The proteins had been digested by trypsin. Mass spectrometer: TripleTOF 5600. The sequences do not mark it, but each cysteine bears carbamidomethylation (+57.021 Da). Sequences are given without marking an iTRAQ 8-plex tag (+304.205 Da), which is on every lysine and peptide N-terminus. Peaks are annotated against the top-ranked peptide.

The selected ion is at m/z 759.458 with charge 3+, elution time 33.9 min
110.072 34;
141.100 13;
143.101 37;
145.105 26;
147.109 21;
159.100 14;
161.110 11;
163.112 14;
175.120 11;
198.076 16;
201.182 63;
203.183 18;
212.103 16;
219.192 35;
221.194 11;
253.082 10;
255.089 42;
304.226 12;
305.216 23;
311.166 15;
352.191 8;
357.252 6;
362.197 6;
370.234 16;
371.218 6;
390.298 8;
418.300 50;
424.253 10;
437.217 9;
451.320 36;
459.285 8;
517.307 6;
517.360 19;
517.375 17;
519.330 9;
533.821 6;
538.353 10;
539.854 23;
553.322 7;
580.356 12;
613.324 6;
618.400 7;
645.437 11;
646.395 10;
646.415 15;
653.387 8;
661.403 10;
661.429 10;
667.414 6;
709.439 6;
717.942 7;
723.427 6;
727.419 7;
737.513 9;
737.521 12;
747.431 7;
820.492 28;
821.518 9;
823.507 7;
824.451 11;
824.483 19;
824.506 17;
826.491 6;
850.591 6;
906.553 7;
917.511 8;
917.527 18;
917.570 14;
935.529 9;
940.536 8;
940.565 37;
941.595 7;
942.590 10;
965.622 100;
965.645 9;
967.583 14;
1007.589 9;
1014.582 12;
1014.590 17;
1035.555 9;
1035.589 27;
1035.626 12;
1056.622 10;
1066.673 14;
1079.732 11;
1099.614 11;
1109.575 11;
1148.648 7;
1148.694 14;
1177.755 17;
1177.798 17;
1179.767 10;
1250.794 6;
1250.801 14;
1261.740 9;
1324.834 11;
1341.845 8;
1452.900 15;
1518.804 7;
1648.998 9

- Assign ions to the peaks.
  451.320,y1
580.356,y2
727.419,y3
824.483,y4
1099.614,y6
737.513,b1
850.591,b2
965.622,b3
539.854,b4++
1177.755,b5
1324.834,b6
1452.900,b7
935.529,y5-NH3
717.942,b7-H2O++

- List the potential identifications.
  KLDLVFQPFEK
Match probability: 0.99
Alternative assignments: -

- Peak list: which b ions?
  b1, b2, b3, b4, b5, b6 and b7.

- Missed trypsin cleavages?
  1 found, after K1.